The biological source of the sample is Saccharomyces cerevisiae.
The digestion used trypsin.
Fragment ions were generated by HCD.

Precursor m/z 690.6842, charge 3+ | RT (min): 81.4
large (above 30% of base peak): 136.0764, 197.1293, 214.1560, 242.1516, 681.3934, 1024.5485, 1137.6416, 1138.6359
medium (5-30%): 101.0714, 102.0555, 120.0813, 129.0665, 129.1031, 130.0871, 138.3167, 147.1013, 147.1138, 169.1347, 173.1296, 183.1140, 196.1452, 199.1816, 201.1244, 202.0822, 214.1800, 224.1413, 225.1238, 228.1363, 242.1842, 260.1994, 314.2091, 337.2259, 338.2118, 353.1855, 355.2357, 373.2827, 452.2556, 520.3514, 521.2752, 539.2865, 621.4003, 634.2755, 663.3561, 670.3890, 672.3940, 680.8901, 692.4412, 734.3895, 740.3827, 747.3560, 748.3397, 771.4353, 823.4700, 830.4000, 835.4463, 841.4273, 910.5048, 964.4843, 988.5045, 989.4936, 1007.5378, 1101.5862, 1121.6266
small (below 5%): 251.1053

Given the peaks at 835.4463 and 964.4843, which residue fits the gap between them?
The difference is 129.0380, which corresponds to glutamate (E), residue mass 129.0426.

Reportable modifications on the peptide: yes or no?
Yes, the following: oxidation on M13.

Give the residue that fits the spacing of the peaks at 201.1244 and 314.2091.
The gap amounts to 113.0847; the matching residue is leucine or isoleucine (L/I) at residue mass 113.0841.

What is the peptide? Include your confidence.
SLLQMQELYETAM[Oxidation]QLQK
Estimated confidence: 0.95

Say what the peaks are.
immonium Q 101.07
immonium E 102.06
y1-H2O 129.10
y1-NH3 130.09
immonium Y 136.08
y1 147.11
a2 173.13
b2-H2O 183.11
b2 201.12
b3 314.21
y5 663.36
y6-CH4SO 670.39
y6 734.39
y7-CH4SO 771.44
y7 835.45
y8 964.48

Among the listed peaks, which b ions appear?
b2 and b3.

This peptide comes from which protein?
3-methyl-2-oxobutanoate hydroxymethyltransferase (ECM31, P38122), residues 187 to 203.